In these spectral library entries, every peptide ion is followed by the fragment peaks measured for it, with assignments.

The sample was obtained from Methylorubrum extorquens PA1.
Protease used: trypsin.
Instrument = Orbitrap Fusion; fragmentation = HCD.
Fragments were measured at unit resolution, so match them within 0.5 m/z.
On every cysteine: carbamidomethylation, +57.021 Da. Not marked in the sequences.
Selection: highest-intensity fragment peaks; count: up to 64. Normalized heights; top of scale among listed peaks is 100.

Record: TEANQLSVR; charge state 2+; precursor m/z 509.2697
129.22 7
140.08 10
141.12 4
155.16 4
157.96 6
167.99 12
169.17 5
170.09 6
173.24 3
175.13 16 y1
185.08 8
186.10 5
187.11 4
203.16 74 a2
204.18 4
213.11 6 b2-H2O
228.22 3
231.01 68 b2
232.07 7
243.09 3
246.21 6
274.19 7
284.10 8 b3-H2O
302.09 12 b3
314.14 6
326.08 4
341.58 8
358.72 7 y6++
361.11 36 y3
362.22 5 y3 iso1
370.36 4
379.23 4
401.98 7
411.59 4
416.16 4 b4
424.26 4
461.22 5
469.44 5
470.21 4
474.21 38 y4
475.43 8
477.30 4
479.28 5
481.19 4
483.06 6
491.39 5
492.18 4
500.53 13 p-H2O++
501.54 4
585.34 6 y5-NH3
602.38 30 y5
603.42 5 y5 iso1
640.44 7
665.47 3
675.52 4
680.47 4
699.49 4
716.47 33 y6
717.46 9 y6 iso1
770.55 9
787.46 100 y7
788.49 22 y7 iso1
789.51 8
927.58 4
ID confidence: 99%

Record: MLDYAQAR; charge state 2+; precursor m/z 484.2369
129.19 4
130.16 4
136.10 2
143.15 2
147.14 3
159.05 2
169.05 2
172.15 33
173.13 4
175.16 5 y1
200.19 3
201.26 2
217.10 100 a2
218.08 8
229.00 2
245.12 14 b2
246.07 3
250.90 3
276.07 3
279.16 3
314.10 2
350.17 3
355.21 2
356.15 2
357.32 2
360.12 8 b3
369.22 2
374.33 6 y3
375.11 2
392.35 2
416.32 2
423.62 2
428.12 2
433.51 2
441.37 2
445.22 18 y4
446.13 4 y4 iso1
447.28 2
455.40 2
456.43 3
460.19 2
466.38 2
467.44 2
473.10 2
475.52 2
523.55 2
529.26 2
556.75 2
560.18 3
608.38 31 y5
609.37 7 y5 iso1
619.07 2
622.31 4
642.67 2
660.46 2
705.25 2
706.24 2
723.44 80 y6
724.37 17 y6 iso1
733.42 2
818.44 2 y7-H2O
836.51 21 y7
837.54 4 y7 iso1
846.45 3
ID confidence: 99%

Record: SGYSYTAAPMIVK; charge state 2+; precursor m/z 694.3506
129.12 27 y1-H2O
136.12 100 Y immonium
145.13 7 b2
147.15 12 y1
223.22 5
228.32 7 y2-H2O
229.02 5
233.10 4
236.94 4
245.24 7
246.18 6
247.11 5
251.11 11
263.09 11
290.17 6 b3-H2O
308.11 24 b3
314.14 4
336.07 5
342.14 20 y3-NH3
359.21 7 y3
369.22 6
377.16 20 b4-H2O
394.99 10 b4
396.12 7
401.24 4
406.76 8
426.27 6
441.28 9
460.17 5
476.22 13
484.39 6
488.30 8
490.20 4 y4
495.31 7
496.50 4
513.22 8
522.22 4
530.73 5
587.50 30 y5
588.33 12 y5 iso1
605.62 5
613.20 4
639.34 4
641.30 4
642.23 6
654.15 6
658.52 18 y6
659.67 4 y6 iso1
667.54 10
685.30 17 p-H2O++
729.44 54 y7
730.46 5
736.27 6
750.68 7
753.59 7
804.40 5
830.58 44 y8
831.63 25 y8 iso1
878.81 6
925.79 10
926.65 8
993.60 21 y9
1062.54 6 y10-H2O
1080.68 11 y10
ID confidence: 99%

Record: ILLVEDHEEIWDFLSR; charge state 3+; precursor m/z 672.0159
120.21 8 F immonium
159.06 9 W immonium
185.18 19
199.17 79 a2
200.15 13
205.10 7
227.26 42 b2
229.07 14
281.15 9
310.07 11
340.38 8 b3
369.39 10
462.41 8
465.07 9
501.01 7
509.08 12
522.33 25 y4
523.31 7 y4 iso1
528.07 16
530.88 11 b9-H2O++
561.13 9
568.72 9
573.83 7
576.53 10
584.97 7
597.34 9
601.17 10
617.31 8
622.97 9
630.75 8
637.15 18
645.89 22
647.46 8
648.59 23
652.45 8
653.98 22
657.48 9 y10-H2O++
658.81 10
660.22 7
662.63 14
663.57 13
666.54 35 y10++
667.70 34
675.93 10
678.19 7
723.72 27
724.43 13
725.49 9
779.58 23 y12-H2O++
784.60 8
788.59 22 y12++
823.47 21 y6
838.03 38 y13++
855.22 10
885.88 9
894.57 100 y14++
896.33 11
936.62 11 y7
951.27 17 y15++
951.97 12
965.55 10
1010.62 8
1065.66 17 y8
1194.72 14 y9
ID confidence: 99%